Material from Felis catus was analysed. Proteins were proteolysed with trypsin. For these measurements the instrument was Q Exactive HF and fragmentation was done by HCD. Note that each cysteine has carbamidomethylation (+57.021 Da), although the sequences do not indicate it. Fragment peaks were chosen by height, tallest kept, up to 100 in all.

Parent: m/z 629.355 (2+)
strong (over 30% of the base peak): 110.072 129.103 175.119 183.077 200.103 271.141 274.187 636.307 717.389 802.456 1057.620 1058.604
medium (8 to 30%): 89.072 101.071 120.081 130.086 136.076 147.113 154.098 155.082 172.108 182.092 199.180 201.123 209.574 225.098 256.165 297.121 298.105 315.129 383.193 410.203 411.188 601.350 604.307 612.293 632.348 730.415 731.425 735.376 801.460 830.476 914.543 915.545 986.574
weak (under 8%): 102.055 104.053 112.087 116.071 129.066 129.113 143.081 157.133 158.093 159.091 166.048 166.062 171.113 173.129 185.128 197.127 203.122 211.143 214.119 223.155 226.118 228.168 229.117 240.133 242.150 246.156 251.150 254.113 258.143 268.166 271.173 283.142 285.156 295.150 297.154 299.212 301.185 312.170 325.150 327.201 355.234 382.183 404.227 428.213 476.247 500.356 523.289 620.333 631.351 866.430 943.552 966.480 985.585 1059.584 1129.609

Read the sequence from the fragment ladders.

The neutral mass calculated from the precursor m/z 629.355 and charge 2+ is 1256.695 Da.

y-ion ladder, read starting at the C-terminus, from H2O plus a proton (19.018):
y1 175.119: +156.101 = R
y2 274.187: +99.068 = V
y4 476.247: +202.060 = a gap (could be A + M, or D + S, in either order)
y5 604.307: +128.060 = Q
y6 717.389: +113.082 = L/I
y7 830.476: +113.087 = L/I
y8 943.552: +113.076 = L/I
y10 1129.609: +186.057 = a gap (could be A + D, or E + G, in either order)
From the last y ion to the intact peptide (MH+): 128.09 = Q

b series | from N-terminus | start H+ (1.007):
b2 200.103: +199.096 = a gap (could be A + Q, in either order)
b3 315.129: +115.026 = D
b4 428.213: +113.084 = L/I

Given the precursor mass, the b ion at 200.103 and the y ion at 1129.609 break bonds that are 71.00 apart: A

So far the sequence reads QADLLLQ[202.060]VR, with masses in place of the unread parts. L is written for L/I.

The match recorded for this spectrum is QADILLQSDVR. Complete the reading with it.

Gap 202.060 -> SD (202.059)
The whole peptide comes to 1256.672 Da, against 1256.695 measured.

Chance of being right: 99%
Explained peaks: y1 = 175.119 | y2 = 274.187 | y4 = 476.247 | y5 = 604.307 | y6 = 717.389 | y7 = 830.476 | y8 = 943.552 | y10 = 1129.609 | b2 = 200.103 | b3 = 315.129 | b4 = 428.213 | y1-NH3 = 158.093 | b2-H2O = 182.092 | b2-NH3 = 183.077 | b3-H2O = 297.121 | b3-NH3 = 298.105 | b4-H2O = 410.203 | b4-NH3 = 411.188 | b5-H2O = 523.289 | b9-H2O = 966.480 | a1 = 101.071 | a2 = 172.108 | p-H2O++ = 620.333 | int DI-CO = 201.123 | int DI = 229.117 | int LQ = 242.150 | int LLQ = 355.234 | imm R-NH3 = 112.087 | imm R = 129.113
Probable second peptide in the scan: AQAALAVNISAAR/2 at m/z 628.36, with y2 = 246.156 | b3 = 271.141 | y4 = 404.227 | y6 = 631.351 | y7 = 730.415 | y8 = 801.460 | y9 = 914.543 | y10 = 985.585